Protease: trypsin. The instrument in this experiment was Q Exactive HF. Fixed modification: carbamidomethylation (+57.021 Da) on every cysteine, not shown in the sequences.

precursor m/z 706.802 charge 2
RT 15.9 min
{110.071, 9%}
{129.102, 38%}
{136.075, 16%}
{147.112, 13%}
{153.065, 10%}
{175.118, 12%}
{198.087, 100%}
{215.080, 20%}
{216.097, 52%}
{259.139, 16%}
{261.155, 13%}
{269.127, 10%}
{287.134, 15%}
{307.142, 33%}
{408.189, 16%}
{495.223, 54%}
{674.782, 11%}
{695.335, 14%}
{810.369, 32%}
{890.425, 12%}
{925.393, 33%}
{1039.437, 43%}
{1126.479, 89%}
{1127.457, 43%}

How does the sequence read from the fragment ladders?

Precursor (2+) at m/z 706.802: neutral mass 1411.589 Da.

y series read C-terminus first; origin at water plus a proton (19.018):
y1 147.112: +128.094 = K
y2 307.142: +160.030 = C(+57.02)
y3 408.189: +101.047 = T
y4 495.223: +87.034 = S
y6 695.335: +200.112 = a gap that could be L/I + S, or T + V
y7 810.369: +115.034 = D
y8 925.393: +115.024 = D
y9 1039.437: +114.044 = N
y10 1126.479: +87.042 = S
Remainder from the last y ion to MH+: 286.12 = a stretch of undetermined residues

The b series is read from the N-terminus and starts from a proton (1.007):
b 216.097: +215.090 = a gap that could be N + T, or Q + S
b 287.134: +71.037 = A

Reading, N- to C-terminus: (215.090 Da)ASNDD(200.112 Da)STCK (unresolved stretches are given as masses).

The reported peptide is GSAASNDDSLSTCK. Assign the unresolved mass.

GSA accounts for the 215.090 gap (calc. 215.091).
SL accounts for the 200.112 gap (calc. 200.116).
Whole peptide: calculated 1411.589 Da, measured 1411.589.

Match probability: 99%
Peak assignments:
129.10: y1-18
147.11: y1
198.09: b3-18
216.10: b3
259.14: a4
269.13: b4-18
287.13: b4
307.14: y2
408.19: y3
495.22: y4
695.34: y6
810.37: y7
925.39: y8
1039.44: y9
1126.48: y10